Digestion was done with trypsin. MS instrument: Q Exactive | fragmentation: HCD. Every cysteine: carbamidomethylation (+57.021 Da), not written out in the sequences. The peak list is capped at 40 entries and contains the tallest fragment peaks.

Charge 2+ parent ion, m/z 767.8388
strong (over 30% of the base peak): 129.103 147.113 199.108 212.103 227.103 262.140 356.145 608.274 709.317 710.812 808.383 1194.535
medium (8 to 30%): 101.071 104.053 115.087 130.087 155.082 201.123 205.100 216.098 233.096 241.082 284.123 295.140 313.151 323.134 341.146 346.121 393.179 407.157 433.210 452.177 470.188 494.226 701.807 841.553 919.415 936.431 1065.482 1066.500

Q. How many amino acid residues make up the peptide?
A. 14 residues.

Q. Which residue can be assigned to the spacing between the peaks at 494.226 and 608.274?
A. A residue mass of 114.043, that of asparagine (N), matches the observed gap of 114.048.

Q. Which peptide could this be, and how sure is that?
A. GGPEEEQVTNTMDK
Posterior probability: 99%
Could also be: nothing close

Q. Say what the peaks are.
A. internal PE (227.103); y6 (709.317); internal PEE (356.145); y1-H2O (129.103); y2 (262.140); y1 (147.113); internal PE-CO (199.108); b3 (212.103); y7 (808.383); y10 (1194.535); y12++ (710.812); y5 (608.274); y4 (494.226); y8 (936.431); y9 (1065.482); y3 (393.179); internal TM-CO (205.100); internal GPE (284.123); b4 (341.146); y1-NH3 (130.087); a4 (313.151); internal TM (233.096); b5-H2O (452.177); y8-NH3 (919.415); imm M (104.053); b4-H2O (323.134); internal GP (155.082); internal TN (216.098); imm Q (101.071); b5 (470.188); y12-H2O++ (701.807); internal VT (201.123)

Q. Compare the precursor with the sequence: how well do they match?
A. We calculate m/z 767.8381, so the error is +0.9 ppm.

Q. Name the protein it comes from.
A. Transaldolase (LOC106587773, A0ABM3E089), residues 74 to 87; number of other genes with the same peptide: 1.